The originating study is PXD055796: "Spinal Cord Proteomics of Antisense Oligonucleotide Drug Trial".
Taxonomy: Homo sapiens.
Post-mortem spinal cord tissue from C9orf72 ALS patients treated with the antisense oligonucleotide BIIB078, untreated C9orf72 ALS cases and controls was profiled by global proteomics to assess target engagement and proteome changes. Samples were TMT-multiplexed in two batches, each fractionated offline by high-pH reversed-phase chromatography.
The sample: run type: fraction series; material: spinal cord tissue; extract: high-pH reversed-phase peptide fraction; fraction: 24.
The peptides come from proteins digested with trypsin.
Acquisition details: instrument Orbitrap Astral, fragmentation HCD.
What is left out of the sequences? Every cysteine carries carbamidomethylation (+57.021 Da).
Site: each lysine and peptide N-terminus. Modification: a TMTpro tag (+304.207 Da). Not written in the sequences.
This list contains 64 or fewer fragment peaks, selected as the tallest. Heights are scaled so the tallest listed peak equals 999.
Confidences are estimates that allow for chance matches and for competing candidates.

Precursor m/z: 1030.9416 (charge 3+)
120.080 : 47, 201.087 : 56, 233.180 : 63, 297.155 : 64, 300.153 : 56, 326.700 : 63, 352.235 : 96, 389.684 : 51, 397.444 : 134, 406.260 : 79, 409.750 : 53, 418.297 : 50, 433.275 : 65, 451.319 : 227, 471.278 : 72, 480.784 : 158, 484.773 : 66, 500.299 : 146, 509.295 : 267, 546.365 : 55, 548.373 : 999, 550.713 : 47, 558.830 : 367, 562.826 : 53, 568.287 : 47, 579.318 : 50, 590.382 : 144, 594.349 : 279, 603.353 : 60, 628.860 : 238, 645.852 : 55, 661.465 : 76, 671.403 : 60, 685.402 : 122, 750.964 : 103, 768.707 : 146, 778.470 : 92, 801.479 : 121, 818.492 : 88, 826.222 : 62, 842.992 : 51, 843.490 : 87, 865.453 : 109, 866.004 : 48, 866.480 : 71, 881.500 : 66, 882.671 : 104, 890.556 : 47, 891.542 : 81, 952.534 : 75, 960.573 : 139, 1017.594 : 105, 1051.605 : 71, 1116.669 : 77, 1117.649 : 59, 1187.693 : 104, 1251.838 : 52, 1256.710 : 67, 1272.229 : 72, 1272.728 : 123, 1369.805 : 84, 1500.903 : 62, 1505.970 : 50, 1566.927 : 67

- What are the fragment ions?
  300.153 -> int(LDA); 406.260 -> b_1; 451.319 -> y_1; 548.373 -> y_2; 590.382 -> b_3; 661.465 -> y_3; 818.492 -> b_5; 843.490 -> y_13-H2O++; 891.542 -> y_5; 960.573 -> b_7; 1017.594 -> b_8; 1116.669 -> b_9; 1187.693 -> b_10; 1256.710 -> b_11-H2O; 1369.805 -> b_12-H2O; 1500.903 -> b_13

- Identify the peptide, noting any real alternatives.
  TALLDAAGVASLLTTAEVVVTEIPK (0.99)